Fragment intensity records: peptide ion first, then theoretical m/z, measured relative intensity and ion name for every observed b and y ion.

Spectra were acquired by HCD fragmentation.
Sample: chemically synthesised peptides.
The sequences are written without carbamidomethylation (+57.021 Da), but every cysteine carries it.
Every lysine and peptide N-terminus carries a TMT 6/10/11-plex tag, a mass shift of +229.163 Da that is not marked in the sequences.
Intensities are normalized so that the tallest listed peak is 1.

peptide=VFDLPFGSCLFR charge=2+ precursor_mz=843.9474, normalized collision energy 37
```text
x = 175.119; h = 0.210; id = y(1)
x = 322.187; h = 0.040; id = y(2)
x = 329.239; h = 0.350; id = b(1)
x = 435.271; h = 0.040; id = y(3)
x = 476.307; h = 0.100; id = b(2)
x = 492.242; h = 0.010; id = y(8)^2+
x = 591.334; h = 1.000; id = b(3)
x = 595.302; h = 0.020; id = y(4)
x = 682.334; h = 0.030; id = y(5)
x = 704.418; h = 0.380; id = b(4)
x = 739.356; h = 0.050; id = y(6)
x = 801.471; h = 0.030; id = b(5)
x = 886.424; h = 0.040; id = y(7)
x = 948.539; h = 0.060; id = b(6)
x = 983.477; h = 0.450; id = y(8)
x = 1005.561; h = 0.060; id = b(7)
x = 1092.593; h = 0.040; id = b(8)
x = 1096.561; h = 0.760; id = y(9)
x = 1211.588; h = 0.110; id = y(10)
x = 1252.623; h = 0.050; id = b(9)
x = 1358.656; h = 0.270; id = y(11)
x = 1365.707; h = 0.020; id = b(10)
```

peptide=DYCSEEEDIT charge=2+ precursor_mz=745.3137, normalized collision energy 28
```text
x = 120.066; h = 0.010; id = y(1)
x = 233.150; h = 0.090; id = y(2)
x = 345.197; h = 0.030; id = b(1)
x = 508.260; h = 0.040; id = b(2)
x = 668.291; h = 0.320; id = b(3)
x = 755.323; h = 0.240; id = b(4)
x = 884.366; h = 0.500; id = b(5)
x = 1013.408; h = 0.280; id = b(6)
x = 1142.451; h = 0.120; id = b(7)
x = 1257.478; h = 1.000; id = b(8)
```

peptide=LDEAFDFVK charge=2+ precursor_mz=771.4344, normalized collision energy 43
```text
x = 343.254; h = 0.330; id = b(1)
x = 376.276; h = 0.740; id = y(1)
x = 458.281; h = 1.000; id = b(2)
x = 475.344; h = 0.260; id = y(2)
x = 587.324; h = 0.570; id = b(3)
x = 622.413; h = 0.550; id = y(3)
x = 658.361; h = 0.390; id = b(4)
x = 737.440; h = 0.150; id = y(4)
x = 805.429; h = 0.150; id = b(5)
x = 884.508; h = 0.100; id = y(5)
x = 920.456; h = 0.910; id = b(6)
x = 955.545; h = 0.080; id = y(6)
x = 1067.525; h = 0.190; id = b(7)
x = 1084.588; h = 0.060; id = y(7)
x = 1166.593; h = 0.070; id = b(8)
x = 1199.615; h = 0.050; id = y(8)
```

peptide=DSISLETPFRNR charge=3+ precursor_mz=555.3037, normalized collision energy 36
```text
x = 175.119; h = 0.250; id = y(1)
x = 289.162; h = 0.080; id = y(2)
x = 345.197; h = 0.340; id = b(1)
x = 395.720; h = 0.740; id = y(6)^2+
x = 432.229; h = 0.240; id = b(2)
x = 460.241; h = 0.040; id = y(7)^2+
x = 516.783; h = 0.050; id = y(8)^2+
x = 545.313; h = 0.440; id = b(3)
x = 560.299; h = 0.110; id = y(9)^2+
x = 592.331; h = 0.030; id = y(4)
x = 616.841; h = 0.090; id = y(10)^2+
x = 632.345; h = 1.000; id = b(4)
x = 660.357; h = 0.490; id = y(11)^2+
x = 688.375; h = 0.070; id = b(10)^2+
x = 689.384; h = 0.250; id = y(5)
x = 745.429; h = 0.710; id = b(5)
x = 790.432; h = 0.090; id = y(6)
x = 874.472; h = 0.740; id = b(6)
x = 919.474; h = 0.060; id = y(7)
x = 975.520; h = 0.110; id = b(7)
x = 1119.591; h = 0.040; id = y(9)
```

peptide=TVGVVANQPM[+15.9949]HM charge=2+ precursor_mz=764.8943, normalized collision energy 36
```text
x = 150.058; h = 0.010; id = y(1)
x = 287.117; h = 1.000; id = y(2)
x = 331.218; h = 0.220; id = b(1)
x = 430.286; h = 0.210; id = b(2)
x = 434.153; h = 0.060; id = y(3)
x = 487.308; h = 0.290; id = b(3)
x = 531.205; h = 0.230; id = y(4)
x = 586.376; h = 0.690; id = b(4)
x = 685.445; h = 0.670; id = b(5)
x = 690.369; h = 0.020; id = b(11)^2+
x = 756.482; h = 0.430; id = b(6)
x = 870.525; h = 0.400; id = b(7)
x = 998.583; h = 0.440; id = b(8)
x = 1095.636; h = 0.020; id = b(9)
x = 1242.671; h = 0.020; id = b(10)
```

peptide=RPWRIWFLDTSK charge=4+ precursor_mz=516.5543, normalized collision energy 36
```text
x = 193.639; h = 0.070; id = b(1)^2+
x = 232.158; h = 0.020; id = y(2)^2+
x = 275.840; h = 0.040; id = b(4)^3+
x = 282.681; h = 0.020; id = y(3)^2+
x = 313.534; h = 0.010; id = b(5)^3+
x = 375.561; h = 0.060; id = b(6)^3+
x = 376.276; h = 0.460; id = y(1)
x = 386.271; h = 0.040; id = b(1)
x = 413.256; h = 0.050; id = b(4)^2+
x = 424.584; h = 0.160; id = b(7)^3+
x = 462.278; h = 0.120; id = b(8)^3+
x = 463.308; h = 0.640; id = y(2)
x = 469.798; h = 0.030; id = b(5)^2+
x = 500.621; h = 1.000; id = b(9)^3+
x = 534.303; h = 0.070; id = b(10)^3+
x = 562.838; h = 0.070; id = b(6)^2+
x = 564.355; h = 0.500; id = y(3)
x = 636.372; h = 0.270; id = b(7)^2+
x = 679.382; h = 0.340; id = y(4)
x = 692.914; h = 0.060; id = b(8)^2+
x = 750.427; h = 0.320; id = b(9)^2+
x = 792.466; h = 0.100; id = y(5)
x = 839.469; h = 0.040; id = y(11)^2+
x = 844.467; h = 0.020; id = b(11)^2+
x = 939.535; h = 0.010; id = y(6)
```

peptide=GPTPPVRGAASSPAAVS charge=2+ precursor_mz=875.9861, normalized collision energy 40
```text
x = 205.118; h = 0.080; id = y(2)
x = 287.192; h = 0.460; id = b(1)
x = 384.244; h = 0.060; id = b(2)
x = 444.245; h = 0.060; id = y(5)
x = 485.292; h = 0.500; id = b(3)
x = 496.298; h = 0.020; id = b(8)^2+
x = 531.817; h = 0.040; id = b(9)^2+
x = 567.335; h = 0.070; id = b(10)^2+
x = 610.851; h = 0.090; id = b(11)^2+
x = 654.367; h = 0.260; id = b(12)^2+
x = 702.893; h = 0.200; id = b(13)^2+
x = 738.412; h = 1.000; id = b(14)^2+
x = 773.931; h = 0.530; id = b(15)^2+
x = 778.466; h = 0.130; id = b(6)
x = 823.465; h = 0.120; id = b(16)^2+
x = 973.506; h = 0.020; id = y(11)
x = 1169.627; h = 0.040; id = y(13)
x = 1266.680; h = 0.150; id = y(14)
x = 1307.727; h = 0.060; id = b(12)
x = 1464.781; h = 0.050; id = y(16)
x = 1475.817; h = 0.030; id = b(14)
```

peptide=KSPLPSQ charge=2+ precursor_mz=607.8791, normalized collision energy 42
```text
x = 147.076; h = 0.500; id = y(1)
x = 234.108; h = 0.580; id = y(2)
x = 331.161; h = 0.610; id = y(3)
x = 442.802; h = 1.000; id = b(4)^2+
x = 491.328; h = 0.060; id = b(5)^2+
x = 534.845; h = 0.090; id = b(6)^2+
x = 587.428; h = 0.410; id = b(1)
x = 674.460; h = 0.270; id = b(2)
x = 771.513; h = 0.090; id = b(3)
x = 884.597; h = 0.180; id = b(4)
```

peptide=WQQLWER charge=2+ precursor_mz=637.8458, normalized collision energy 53
```text
x = 175.119; h = 1.000; id = y(1)
x = 304.162; h = 0.100; id = y(2)
x = 416.250; h = 0.500; id = b(1)
x = 490.241; h = 0.050; id = y(3)
x = 544.308; h = 0.450; id = b(2)
x = 603.325; h = 0.020; id = y(4)
x = 672.367; h = 0.190; id = b(3)
x = 731.383; h = 0.010; id = y(5)
x = 785.451; h = 0.020; id = b(4)
```